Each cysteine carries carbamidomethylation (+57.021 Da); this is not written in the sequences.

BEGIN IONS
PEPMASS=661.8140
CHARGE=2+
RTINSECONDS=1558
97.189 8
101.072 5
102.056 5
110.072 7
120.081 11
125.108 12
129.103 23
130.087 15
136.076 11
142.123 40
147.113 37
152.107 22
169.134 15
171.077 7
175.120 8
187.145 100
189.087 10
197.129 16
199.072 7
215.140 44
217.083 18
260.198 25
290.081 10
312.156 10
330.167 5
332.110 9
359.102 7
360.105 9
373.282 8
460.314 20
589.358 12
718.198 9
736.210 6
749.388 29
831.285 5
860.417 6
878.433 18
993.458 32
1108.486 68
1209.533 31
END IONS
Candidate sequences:
- LTDDECESILK	0.99
Mass error: +4.8 ppm | Bonds covered: 10 of 10 | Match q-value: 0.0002 | Measured neutral mass: 1321.613 Da | Order not fixed by the main ion series: none
Labelled peaks:
- immonium E, 102.06
- y1-18, 129.10
- y1-17, 130.09
- y1, 147.11
- a2, 187.15
- internal TD-28, 189.09
- b2-18, 197.13
- internal TD-18, 199.07
- b2, 215.14
- internal TD, 217.08
- y2, 260.20
- internal EC, 290.08
- b3-18, 312.16
- b3, 330.17
- internal TDD, 332.11
- internal DDE, 360.11
- y3, 373.28
- y4, 460.31
- y5, 589.36
- y6, 749.39
- y7-18, 860.42
- y7, 878.43
- y8, 993.46
- y9, 1108.49
- y10, 1209.53

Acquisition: Experimental condition: material: dried whole insect powder. The protein sample was treated with trypsin for digestion. Recorded on Q Exactive HF.